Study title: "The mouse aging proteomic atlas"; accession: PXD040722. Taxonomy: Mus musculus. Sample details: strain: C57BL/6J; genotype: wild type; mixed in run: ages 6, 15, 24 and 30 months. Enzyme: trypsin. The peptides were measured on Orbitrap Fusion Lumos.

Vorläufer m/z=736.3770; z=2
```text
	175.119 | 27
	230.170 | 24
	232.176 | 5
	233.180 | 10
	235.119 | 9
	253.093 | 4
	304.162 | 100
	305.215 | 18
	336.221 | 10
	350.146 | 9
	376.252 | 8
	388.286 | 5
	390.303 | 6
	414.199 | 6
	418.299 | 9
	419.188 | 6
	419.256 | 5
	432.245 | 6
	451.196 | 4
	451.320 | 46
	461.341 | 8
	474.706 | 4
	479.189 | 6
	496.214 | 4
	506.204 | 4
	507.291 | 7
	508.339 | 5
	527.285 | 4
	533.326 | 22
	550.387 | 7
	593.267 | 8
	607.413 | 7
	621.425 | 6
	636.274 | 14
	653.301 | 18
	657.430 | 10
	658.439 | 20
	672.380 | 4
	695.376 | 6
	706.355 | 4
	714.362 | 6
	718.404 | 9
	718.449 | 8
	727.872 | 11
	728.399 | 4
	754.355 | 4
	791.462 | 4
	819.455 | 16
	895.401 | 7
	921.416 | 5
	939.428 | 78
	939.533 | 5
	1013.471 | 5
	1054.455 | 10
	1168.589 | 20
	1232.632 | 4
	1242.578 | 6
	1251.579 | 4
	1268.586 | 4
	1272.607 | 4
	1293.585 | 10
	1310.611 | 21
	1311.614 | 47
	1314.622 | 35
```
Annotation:
- y1, 175.119
- y2, 304.162
- y3, 419.188
- y5, 653.301
- y6, 754.355
- y8, 939.428
- y9, 1054.455
- b1, 418.299
- b2, 533.326
- b4, 718.404
- b5, 819.455
- b7++, 527.285
- b8, 1168.589
- y5-NH3, 636.274
- y8-H2O, 921.416
- a1, 390.303
- a5, 791.462
- internal-PH, 235.119
- internal-HD, 253.093
- internal-PHD, 350.146
- internal-TPHD, 451.196
- internal-PHDE, 479.189
- intact tag, 305.215
Best candidate: (tmtpro)-LDGQTPHDER
Chance of being right: 99%
Error: +0.5 ppm; Matched intensity: 50%; Backbone bonds with an ion: 7 of 9; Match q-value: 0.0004; Taxon: Mus musculus; Observed mass: 1470.739 Da; Order not fixed by the main ion series: G3-Q4, P6-H7